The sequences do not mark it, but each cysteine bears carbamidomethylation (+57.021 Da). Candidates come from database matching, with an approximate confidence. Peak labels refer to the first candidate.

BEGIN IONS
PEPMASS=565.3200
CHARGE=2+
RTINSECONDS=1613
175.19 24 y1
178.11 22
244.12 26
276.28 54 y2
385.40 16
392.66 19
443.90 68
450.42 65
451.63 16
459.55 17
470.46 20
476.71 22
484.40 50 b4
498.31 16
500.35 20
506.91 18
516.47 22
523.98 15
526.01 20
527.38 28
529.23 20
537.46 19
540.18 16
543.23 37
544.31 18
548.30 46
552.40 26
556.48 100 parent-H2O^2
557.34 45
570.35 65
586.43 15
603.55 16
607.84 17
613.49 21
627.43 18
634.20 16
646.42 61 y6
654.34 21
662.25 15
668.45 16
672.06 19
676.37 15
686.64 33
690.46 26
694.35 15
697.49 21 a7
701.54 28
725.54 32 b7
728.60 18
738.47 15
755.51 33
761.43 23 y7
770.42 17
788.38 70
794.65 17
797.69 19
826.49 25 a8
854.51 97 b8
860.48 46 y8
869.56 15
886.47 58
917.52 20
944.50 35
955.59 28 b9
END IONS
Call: LRVDLGAETR (confidence 0.99)
Calculated mass: 1128.6251 Da | Precursor mass error: +0.3 ppm | Bonds covered: 6 of 9 | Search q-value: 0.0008 | Observed mass: 1128.625 Da

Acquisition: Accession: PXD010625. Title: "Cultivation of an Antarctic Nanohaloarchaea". Digested with trypsin. MS/MS acquired on Orbitrap Fusion Lumos. Low-resolution MS/MS; allow 0.5 m/z on fragment masses.